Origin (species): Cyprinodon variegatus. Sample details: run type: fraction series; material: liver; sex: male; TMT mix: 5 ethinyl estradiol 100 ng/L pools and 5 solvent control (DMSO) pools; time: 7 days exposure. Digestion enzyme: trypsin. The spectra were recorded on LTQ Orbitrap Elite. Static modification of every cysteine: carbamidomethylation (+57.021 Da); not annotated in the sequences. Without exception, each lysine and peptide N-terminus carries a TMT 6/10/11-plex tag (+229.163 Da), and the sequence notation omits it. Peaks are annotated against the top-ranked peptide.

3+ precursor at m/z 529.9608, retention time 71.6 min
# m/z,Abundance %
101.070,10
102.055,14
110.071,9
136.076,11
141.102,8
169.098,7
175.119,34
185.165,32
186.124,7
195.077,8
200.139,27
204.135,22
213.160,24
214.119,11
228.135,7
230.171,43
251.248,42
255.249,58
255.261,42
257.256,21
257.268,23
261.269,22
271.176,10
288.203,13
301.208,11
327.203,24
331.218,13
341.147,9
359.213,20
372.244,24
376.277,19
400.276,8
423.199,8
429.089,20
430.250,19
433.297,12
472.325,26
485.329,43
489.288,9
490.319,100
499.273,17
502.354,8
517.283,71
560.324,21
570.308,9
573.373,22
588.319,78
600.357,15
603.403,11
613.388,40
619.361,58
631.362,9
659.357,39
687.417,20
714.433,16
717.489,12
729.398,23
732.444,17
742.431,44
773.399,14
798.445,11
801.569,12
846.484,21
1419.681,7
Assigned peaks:
101.070 imm Q
102.055 imm E
175.119 y(1)
230.171 intact tag
271.176 y(2)-NH3
288.203 y(2)
331.218 a(1)
359.213 b(1)
430.250 b(2)
472.325 y(4)
489.288 a(3)
499.273 b(3)-H2O
517.283 b(3)
560.324 a(4)
570.308 b(4)-H2O
573.373 y(5)
588.319 b(4)
631.362 a(5)
659.357 b(5)
687.417 y(6)
773.399 b(6)
798.445 y(7)-NH3
Match: EASAANQNTALIR
Match probability: 0.99
Calculated monoisotopic mass: 1586.8579 Da | Share of listed intensity explained: 36% | Bond coverage: 11 of 12 | Measured neutral mass: 1586.861 Da | Order not shown by the fragments: A10-L11